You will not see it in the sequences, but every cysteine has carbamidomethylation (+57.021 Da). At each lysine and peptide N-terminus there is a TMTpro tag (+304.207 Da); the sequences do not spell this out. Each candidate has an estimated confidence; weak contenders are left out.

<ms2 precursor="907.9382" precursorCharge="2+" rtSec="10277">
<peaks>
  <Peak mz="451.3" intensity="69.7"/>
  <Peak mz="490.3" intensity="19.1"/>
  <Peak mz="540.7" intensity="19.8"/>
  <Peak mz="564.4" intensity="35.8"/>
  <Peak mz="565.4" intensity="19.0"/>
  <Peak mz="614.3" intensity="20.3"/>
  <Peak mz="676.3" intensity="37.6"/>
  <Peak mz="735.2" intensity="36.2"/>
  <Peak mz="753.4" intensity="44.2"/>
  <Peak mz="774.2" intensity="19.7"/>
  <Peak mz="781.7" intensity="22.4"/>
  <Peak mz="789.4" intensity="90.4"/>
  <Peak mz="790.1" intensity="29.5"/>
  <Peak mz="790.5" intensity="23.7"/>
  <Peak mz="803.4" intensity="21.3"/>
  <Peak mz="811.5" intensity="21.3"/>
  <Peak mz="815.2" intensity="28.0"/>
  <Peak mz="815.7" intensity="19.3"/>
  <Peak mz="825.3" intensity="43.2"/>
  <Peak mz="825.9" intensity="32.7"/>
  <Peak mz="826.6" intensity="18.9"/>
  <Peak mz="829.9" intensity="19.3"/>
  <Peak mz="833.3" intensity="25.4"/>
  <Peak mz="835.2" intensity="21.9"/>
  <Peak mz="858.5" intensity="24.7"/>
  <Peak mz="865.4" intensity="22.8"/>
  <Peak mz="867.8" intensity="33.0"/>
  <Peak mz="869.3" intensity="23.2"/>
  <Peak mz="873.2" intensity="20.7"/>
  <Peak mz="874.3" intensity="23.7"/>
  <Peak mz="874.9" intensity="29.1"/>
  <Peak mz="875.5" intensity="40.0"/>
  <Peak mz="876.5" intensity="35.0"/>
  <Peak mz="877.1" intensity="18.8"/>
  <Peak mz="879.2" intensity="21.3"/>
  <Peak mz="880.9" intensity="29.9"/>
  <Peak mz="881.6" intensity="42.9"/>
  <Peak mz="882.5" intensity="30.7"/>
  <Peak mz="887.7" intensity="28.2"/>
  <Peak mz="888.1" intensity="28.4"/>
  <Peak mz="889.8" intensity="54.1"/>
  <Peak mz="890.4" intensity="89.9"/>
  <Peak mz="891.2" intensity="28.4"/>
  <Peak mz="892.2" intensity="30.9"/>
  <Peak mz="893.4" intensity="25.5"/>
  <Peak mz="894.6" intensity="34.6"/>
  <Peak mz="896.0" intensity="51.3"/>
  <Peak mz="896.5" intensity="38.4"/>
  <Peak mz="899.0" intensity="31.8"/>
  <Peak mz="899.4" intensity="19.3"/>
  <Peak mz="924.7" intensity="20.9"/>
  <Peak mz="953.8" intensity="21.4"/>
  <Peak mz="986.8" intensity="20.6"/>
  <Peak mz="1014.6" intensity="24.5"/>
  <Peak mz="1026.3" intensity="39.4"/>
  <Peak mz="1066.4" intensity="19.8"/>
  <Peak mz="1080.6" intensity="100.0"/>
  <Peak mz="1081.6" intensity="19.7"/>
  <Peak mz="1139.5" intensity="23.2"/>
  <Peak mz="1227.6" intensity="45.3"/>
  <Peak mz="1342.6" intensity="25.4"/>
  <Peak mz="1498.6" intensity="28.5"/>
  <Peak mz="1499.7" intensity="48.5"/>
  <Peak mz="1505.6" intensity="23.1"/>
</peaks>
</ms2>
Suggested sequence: GQWLSGFFDYGSF
How sure: confident, 99%
Modified residues: only the fixed ones
Chemical formula: C82[13C]7H116N16[15N]2O23
Backbone bonds with an ion: 7 of 12
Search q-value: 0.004
From protein: Acetyl-CoA carboxylase 1 (ACACA, Q13085)
Protein positions: 1948-1960
Observed mass: 1813.862 Da
Specificity: one end was not made by the enzyme
Stretches of unproven order: G1-Q2, S5-F7, G11-F13
Identified fragments: 735.2 y6 | 1026.3 y9 | 1139.5 y10 | 490.3 b2 | 676.3 b3 | 789.4 b4 | 1080.6 b7 | 1227.6 b8 | 1342.6 b9 | 1505.6 b10 | 858.5 b5-H2O | 899.0 prec-H2O^2 | 1081.6 b7 13C

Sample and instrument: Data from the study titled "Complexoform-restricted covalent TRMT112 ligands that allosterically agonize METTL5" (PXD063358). Sampled organism(s): Homo sapiens. Sample conditions: strain: Ramos; material: cells; extract: streptavidin enrichment of probe-labelled proteins (protein-directed ABPP); method: TMT multiplex, MS3, Orbitrap; multiplexed conditions: DMSO or competitors FWG-1A, FWG-1B, FWG-2A, FWG-2B (50 µM, 3 h) followed by alkyne probes FWG-3A, FWG-3B, FWG-4A, FWG-4B (10 µM, 1 h); fraction: 10. The digest was prepared with trypsin. Peptides were fragmented with CID. Expect fragment mass errors of up to 0.5 m/z.